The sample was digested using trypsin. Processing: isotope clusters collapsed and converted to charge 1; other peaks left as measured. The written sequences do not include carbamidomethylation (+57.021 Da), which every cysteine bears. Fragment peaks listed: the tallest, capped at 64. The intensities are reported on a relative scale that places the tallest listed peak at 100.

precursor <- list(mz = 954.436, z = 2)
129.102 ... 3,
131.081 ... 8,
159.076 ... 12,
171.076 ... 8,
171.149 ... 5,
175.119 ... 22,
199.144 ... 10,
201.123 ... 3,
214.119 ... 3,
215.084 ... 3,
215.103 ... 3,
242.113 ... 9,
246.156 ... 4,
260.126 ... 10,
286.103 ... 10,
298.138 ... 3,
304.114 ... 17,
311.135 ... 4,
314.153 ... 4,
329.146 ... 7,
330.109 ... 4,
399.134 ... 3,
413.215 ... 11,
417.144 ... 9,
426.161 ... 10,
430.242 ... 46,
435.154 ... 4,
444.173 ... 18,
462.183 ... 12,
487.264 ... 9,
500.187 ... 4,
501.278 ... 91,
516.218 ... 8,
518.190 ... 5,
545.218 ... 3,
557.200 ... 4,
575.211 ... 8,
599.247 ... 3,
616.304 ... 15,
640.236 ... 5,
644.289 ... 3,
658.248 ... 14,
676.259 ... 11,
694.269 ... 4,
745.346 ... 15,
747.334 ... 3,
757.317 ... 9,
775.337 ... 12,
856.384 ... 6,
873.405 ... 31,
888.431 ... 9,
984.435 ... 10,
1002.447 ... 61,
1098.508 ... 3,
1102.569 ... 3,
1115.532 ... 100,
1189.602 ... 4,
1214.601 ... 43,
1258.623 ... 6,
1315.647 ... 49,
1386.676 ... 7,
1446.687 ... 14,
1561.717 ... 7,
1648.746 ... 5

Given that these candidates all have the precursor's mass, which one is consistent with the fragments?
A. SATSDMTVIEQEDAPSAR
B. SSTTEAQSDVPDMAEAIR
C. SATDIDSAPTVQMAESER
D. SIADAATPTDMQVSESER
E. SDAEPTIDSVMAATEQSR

Answer A: SATSDMTVIEQEDAPSAR.

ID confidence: very high
What each peak is:
mz,ion
175.119,y(1)
246.156,y(2)
430.242,y(4)
501.278,y(5)
616.304,y(6)
745.346,y(7)
873.405,y(8)
1002.447,y(9)
1115.532,y(10)
1214.601,y(11)
1315.647,y(12)
1446.687,y(13)
1561.717,y(14)
1648.746,y(15)
159.076,b(2)
260.126,b(3)
462.183,b(5)
694.269,b(7)
413.215,y(4)-17
856.384,y(8)-17
984.435,y(9)-18
1098.508,y(10)-17
242.113,b(3)-18
329.146,b(4)-18
444.173,b(5)-18
575.211,b(6)-18
676.259,b(7)-18
131.081,a(2)
201.123,internal-TV
286.103,internal-TSD-18
304.114,internal-TSD
435.154,internal-TSDM